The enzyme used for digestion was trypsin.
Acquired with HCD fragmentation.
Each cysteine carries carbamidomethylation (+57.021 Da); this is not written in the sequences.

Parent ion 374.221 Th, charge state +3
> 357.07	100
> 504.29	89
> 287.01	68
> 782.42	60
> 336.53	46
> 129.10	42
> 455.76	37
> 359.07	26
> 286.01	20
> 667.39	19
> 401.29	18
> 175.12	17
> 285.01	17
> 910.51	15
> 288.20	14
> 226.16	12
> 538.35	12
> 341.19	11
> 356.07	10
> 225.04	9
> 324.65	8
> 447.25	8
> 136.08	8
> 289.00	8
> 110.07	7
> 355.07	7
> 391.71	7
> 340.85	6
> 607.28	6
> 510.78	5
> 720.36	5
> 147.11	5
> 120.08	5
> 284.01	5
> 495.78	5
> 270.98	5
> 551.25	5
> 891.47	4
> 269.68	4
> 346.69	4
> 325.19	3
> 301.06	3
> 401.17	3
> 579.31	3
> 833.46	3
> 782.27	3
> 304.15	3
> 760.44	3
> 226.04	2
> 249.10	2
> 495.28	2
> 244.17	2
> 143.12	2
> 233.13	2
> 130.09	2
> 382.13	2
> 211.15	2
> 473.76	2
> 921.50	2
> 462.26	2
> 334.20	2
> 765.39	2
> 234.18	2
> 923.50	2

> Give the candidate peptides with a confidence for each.
IPKDEHILR 0.99

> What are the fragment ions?
110.07 imm. H | 175.12 y1 | 211.15 b2 | 226.16 internal-PK | 269.68 y4(2+) | 288.20 y2 | 325.19 y5-H2O(2+) | 334.20 y5(2+) | 336.53 y8(3+) | 341.19 internal-PKD | 382.13 internal-DEH | 391.71 y6(2+) | 401.29 y3 | 447.25 y7-NH3(2+) | 455.76 y7(2+) | 495.28 y8-H2O(2+) | 495.78 y8-NH3(2+) | 504.29 y8(2+) | 538.35 y4 | 607.28 internal-PKDEH | 667.39 y5 | 720.36 b6 | 765.39 y6-NH3 | 782.42 y6 | 833.46 b7 | 910.51 y7